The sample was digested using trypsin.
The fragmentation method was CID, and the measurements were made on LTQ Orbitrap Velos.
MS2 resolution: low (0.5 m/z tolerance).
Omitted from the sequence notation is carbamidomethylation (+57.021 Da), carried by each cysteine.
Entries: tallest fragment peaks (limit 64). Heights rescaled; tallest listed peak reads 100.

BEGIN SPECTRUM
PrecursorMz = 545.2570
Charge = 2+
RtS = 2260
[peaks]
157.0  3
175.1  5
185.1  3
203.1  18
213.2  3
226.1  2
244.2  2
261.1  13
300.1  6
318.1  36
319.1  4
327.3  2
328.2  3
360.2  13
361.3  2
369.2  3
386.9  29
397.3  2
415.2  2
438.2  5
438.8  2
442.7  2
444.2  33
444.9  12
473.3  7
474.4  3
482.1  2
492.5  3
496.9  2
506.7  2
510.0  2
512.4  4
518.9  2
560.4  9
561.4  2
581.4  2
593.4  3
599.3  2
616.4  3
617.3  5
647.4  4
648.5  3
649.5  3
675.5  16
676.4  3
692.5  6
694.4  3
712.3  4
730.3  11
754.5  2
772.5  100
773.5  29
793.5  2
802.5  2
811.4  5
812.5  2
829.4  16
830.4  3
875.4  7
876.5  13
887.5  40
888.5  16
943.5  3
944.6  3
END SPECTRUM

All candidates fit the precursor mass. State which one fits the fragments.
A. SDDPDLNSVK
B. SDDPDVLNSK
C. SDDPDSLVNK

Pick C, SDDPDSLVNK.

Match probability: 99%
Ions assigned:
* 175.1 = a2
* 185.1 = b2-H2O
* 203.1 = b2
* 244.2 = y2-NH3
* 261.1 = y2
* 300.1 = b3-H2O
* 318.1 = b3
* 360.2 = y3
* 361.3 = y3 isotope
* 386.9 = y7++
* 397.3 = b4-H2O
* 415.2 = b4
* 444.2 = y8++
* 473.3 = y4
* 560.4 = y5
* 561.4 = y5 isotope
* 617.3 = b6
* 675.5 = y6
* 676.4 = y6 isotope
* 712.3 = b7-H2O
* 730.3 = b7
* 754.5 = y7-H2O
* 772.5 = y7
* 773.5 = y7 isotope
* 811.4 = b8-H2O
* 812.5 = b8-H2O isotope
* 829.4 = b8
* 830.4 = b8 isotope
* 887.5 = y8
* 888.5 = y8 isotope
* 943.5 = b9